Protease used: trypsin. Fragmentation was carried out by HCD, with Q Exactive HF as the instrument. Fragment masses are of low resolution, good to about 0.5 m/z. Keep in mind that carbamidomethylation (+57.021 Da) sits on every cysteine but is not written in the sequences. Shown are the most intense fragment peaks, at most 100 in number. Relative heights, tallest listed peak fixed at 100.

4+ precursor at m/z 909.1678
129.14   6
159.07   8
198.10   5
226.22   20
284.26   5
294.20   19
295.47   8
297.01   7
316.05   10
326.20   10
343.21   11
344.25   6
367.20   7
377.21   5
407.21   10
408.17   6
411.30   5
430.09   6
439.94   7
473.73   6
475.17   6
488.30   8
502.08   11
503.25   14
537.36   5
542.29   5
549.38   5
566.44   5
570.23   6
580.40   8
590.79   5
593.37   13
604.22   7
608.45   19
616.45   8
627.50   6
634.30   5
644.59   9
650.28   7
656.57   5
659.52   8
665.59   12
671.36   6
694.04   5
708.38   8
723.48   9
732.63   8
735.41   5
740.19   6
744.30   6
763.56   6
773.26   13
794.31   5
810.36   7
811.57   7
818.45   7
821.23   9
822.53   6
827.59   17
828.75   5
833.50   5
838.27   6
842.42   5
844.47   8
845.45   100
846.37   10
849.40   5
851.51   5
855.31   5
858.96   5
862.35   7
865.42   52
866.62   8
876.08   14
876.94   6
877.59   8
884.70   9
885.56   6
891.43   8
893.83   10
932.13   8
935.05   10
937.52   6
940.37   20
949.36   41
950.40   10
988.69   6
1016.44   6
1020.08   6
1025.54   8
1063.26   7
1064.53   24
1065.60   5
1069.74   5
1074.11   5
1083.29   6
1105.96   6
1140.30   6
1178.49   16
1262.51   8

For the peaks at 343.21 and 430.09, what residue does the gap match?
Observed 86.88, residue mass 87.03, matched to serine (S).

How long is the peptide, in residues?
It has 34 residues.

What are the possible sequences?
  RLLGPAPEDDGGHNDHSQPQASQDQDSHTLSPQV [0.99]

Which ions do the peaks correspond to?
949.36 is b9 or b18^2; 1064.53 is b10; 940.37 is b18-NH3^2 or b18-H2O^2; 608.45 is b6; 1178.49 is b12; 876.08 is b17-H2O^2; 665.59 is b19^3; 343.21 is y3; 326.20 is y3-NH3; 884.70 is b25^3 or b17^2; 644.59 is y6; 1262.51 is b24^2; 430.09 is y4; 129.14 is a1; 1065.60 is b10 M+1; 537.36 is b5

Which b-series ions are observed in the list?
b5, b6, b10, b12, b19 and b24.

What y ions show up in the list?
y3, y4 and y6.

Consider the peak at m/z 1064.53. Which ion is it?
Ion b10 is the peak at m/z 1064.53: the first 10 residues (RLLGPAPEDD), charge 1+.

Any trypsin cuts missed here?
Cleavage did not occur after R1; the total is 1.